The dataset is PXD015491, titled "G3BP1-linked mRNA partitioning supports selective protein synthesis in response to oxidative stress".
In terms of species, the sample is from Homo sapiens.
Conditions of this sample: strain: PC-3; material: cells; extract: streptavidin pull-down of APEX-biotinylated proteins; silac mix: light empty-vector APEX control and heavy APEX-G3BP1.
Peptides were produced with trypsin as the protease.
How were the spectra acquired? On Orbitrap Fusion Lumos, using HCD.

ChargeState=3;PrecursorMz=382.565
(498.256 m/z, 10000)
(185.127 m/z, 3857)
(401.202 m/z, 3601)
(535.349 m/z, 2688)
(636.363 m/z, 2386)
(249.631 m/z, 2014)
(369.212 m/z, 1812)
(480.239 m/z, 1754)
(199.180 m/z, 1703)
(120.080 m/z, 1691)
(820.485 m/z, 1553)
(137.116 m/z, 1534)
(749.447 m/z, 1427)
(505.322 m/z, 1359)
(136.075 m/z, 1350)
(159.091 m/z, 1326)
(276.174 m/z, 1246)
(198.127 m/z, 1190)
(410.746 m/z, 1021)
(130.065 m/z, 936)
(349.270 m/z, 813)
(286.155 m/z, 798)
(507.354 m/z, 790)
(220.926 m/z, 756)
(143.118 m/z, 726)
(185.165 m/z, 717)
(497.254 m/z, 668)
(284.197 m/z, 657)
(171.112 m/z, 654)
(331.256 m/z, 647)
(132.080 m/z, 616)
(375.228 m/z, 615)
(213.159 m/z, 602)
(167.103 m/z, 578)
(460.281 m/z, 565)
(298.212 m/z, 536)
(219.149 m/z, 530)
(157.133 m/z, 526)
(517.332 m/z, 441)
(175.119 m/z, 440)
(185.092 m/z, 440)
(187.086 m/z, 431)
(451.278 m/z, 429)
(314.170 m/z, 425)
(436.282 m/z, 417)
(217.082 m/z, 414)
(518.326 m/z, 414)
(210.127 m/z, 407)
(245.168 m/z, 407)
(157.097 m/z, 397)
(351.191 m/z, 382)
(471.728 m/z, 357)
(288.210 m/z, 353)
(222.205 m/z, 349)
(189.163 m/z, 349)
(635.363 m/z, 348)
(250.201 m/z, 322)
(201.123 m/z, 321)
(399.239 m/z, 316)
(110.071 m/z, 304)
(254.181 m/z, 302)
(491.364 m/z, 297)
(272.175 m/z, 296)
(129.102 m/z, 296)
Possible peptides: {"K[Label:13C(6)15N(2)]LVWIPSER[Label:13C(6)15N(4)]": "99%"}
Modified residues: a heavy SILAC label on K1 and a heavy SILAC label on R9 | Molecular formula: C41[13C]12H86N8[15N]6O13 | Cleavages seen: 7 of 8 | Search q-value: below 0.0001 | Source protein: Myosin-10 (MYH10, P35580) | Position in protein: 34-42 | Neutral mass: 1144.673 Da
Peak identities: int PS-CO = 157.097 | imm W = 159.091 | int PS = 185.092 | y1 = 185.127 | int LV-CO = 185.165 | int LV = 213.159 | int SE = 217.082 | a2 = 222.205 | y4++ = 249.631 | b2 = 250.201 | int VW = 286.155 | y2 = 314.170 | b3-H2O = 331.256 | b3 = 349.270 | int LVW = 399.239 | y3 = 401.202 | y4 = 498.256 | a4 = 507.354 | b4-NH3 = 518.326 | b4 = 535.349